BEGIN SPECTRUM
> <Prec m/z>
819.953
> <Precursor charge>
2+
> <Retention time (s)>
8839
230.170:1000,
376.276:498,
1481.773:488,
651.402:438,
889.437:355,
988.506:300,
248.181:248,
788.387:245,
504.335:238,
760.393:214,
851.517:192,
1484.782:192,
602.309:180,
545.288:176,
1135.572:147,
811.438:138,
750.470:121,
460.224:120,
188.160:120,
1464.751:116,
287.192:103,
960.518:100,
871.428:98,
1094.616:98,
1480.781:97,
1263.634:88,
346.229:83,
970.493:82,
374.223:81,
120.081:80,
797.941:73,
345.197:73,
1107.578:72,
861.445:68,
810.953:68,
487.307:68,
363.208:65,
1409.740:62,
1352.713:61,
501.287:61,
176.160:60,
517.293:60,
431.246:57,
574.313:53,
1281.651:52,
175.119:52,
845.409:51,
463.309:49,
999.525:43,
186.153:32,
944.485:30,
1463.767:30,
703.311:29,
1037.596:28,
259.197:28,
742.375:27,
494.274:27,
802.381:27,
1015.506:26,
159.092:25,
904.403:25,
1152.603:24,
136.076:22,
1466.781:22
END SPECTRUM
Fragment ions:
376.276 → y(1) +K[TMT6plex]
504.335 → y(2) +Q
651.402 → y(3) +F
750.470 → y(4) +V
851.517 → y(5) +T
1037.596 → y(6) +W
1094.616 → y(7) +G
1352.713 → y(10) +SGN
287.192 → b(1) +[TMT6plex]-G
374.223 → b(2) +S
431.246 → b(3) +G
545.288 → b(4) +N
602.309 → b(5) +G
788.387 → b(6) +W
889.437 → b(7) +T
988.506 → b(8) +V
1135.572 → b(9) +F
1263.634 → b(10) +Q
487.307 → y(2)-NH3
871.428 → b(7)-H2O
970.493 → b(8)-H2O
259.197 → a(1)
346.229 → a(2)
517.293 → a(4)
574.313 → a(5)
760.393 → a(6)
861.445 → a(7)
1107.578 → a(9)
810.953 → parent-H2O^2+
811.438 → parent-NH3^2+
120.081 → imm. F
159.092 → imm. W
230.170 → whole tag
Ranked matches: {"[TMT6plex]-GSGNGWTVFQK[TMT6plex]": 0.99}
Mods: a TMT 6/10/11-plex tag on the N-terminus and a TMT 6/10/11-plex tag on K11
Elemental formula: C69[13C]8H117N17[15N]2O20
Share of listed intensity explained: 69%
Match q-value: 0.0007
Taxon: Homo sapiens
Order not fixed by the main ion series: none

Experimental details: Derived from Homo sapiens. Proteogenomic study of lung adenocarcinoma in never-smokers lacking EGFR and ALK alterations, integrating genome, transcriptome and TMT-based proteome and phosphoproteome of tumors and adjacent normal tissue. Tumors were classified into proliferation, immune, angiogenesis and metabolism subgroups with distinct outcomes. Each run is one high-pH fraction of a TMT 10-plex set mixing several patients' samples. The sample: material: lung tissue; clinical group: never-smoker lung adenocarcinoma without EGFR or ALK alteration; extract: tryptic peptides, high-pH reversed-phase fraction, global proteome; fraction: 19. The proteins underwent trypsin digestion. Fragmentation: HCD; instrument: Q Exactive.